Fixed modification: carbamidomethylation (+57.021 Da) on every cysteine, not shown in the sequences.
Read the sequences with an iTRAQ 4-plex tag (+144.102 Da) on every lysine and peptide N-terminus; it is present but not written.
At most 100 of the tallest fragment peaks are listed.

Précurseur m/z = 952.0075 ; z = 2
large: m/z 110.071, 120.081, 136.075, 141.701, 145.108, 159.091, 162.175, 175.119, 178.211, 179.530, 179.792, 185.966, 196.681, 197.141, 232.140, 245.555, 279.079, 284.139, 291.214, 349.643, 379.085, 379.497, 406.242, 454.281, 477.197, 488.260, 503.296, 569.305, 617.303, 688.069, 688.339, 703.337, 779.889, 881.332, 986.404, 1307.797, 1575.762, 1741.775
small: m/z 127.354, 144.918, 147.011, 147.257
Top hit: SQQEASVFLSLYDK (high)
Molecular formula: C80[13C]6H135N19[15N]2O27 | Calculated mass: 1901.9978 Da | Explained intensity: 38% | Bond coverage: 7 of 13 | Protein match: Dynein axonemal heavy chain 8 (Dnah8, Q91XQ0) | Location: 2524-2537 | Observed mass: 1902.000 Da
Matched peaks:
m/z 291.214: y1
m/z 406.242: y2
m/z 569.305: y3
m/z 232.140: b1
m/z 488.260: b3
m/z 617.303: b4
m/z 688.339: b5
m/z 120.081: Imm-F
m/z 136.075: Imm-Y
m/z 145.108: tag ion

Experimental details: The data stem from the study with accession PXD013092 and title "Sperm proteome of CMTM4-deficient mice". Sampled organism(s): Mus musculus. Conditions of this sample: material: sperm; itraq mix: Cmtm4 knockout and wild type. Enzyme: trypsin. Data acquired on Q Exactive.